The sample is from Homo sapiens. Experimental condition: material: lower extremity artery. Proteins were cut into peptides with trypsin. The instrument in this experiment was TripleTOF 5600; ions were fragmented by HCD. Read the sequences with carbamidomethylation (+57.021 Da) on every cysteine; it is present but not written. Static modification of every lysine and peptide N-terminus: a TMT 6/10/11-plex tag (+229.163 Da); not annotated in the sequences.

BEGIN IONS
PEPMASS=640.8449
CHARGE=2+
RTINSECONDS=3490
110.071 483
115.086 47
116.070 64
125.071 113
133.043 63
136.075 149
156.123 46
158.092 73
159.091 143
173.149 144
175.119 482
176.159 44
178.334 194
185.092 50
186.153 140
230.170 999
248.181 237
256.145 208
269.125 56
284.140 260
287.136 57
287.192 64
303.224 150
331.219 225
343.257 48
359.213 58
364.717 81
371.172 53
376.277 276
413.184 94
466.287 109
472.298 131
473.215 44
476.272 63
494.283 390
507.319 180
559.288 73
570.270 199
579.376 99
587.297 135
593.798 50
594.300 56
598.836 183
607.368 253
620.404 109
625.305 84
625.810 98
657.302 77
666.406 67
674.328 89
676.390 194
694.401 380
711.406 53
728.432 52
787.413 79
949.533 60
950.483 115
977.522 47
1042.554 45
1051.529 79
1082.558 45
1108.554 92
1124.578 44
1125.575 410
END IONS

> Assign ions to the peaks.
m/z 136.075: immonium Y
m/z 158.092: y1-NH3
m/z 159.091: immonium W
m/z 175.119: y1
m/z 230.170: cleaved tag
m/z 287.136: y2-NH3
m/z 303.224: a1
m/z 331.219: b1
m/z 371.172: int SPW
m/z 413.184: int PWE
m/z 466.287: a2
m/z 473.215: y3-NH3
m/z 476.272: b2-H2O
m/z 494.283: b2
m/z 570.270: y4-NH3
m/z 579.376: a3
m/z 587.297: y4
m/z 607.368: b3
m/z 657.302: y5-NH3
m/z 666.406: a4
m/z 674.328: y5
m/z 676.390: b4-H2O
m/z 694.401: b4
m/z 787.413: y6
m/z 950.483: y7

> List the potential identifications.
TYISPWER 99%

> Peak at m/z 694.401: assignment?
That's b4 at m/z 694.401, in other words the first 4 residues (TYIS), charge 1+.

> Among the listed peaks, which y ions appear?
y1, y4, y5, y6 and y7.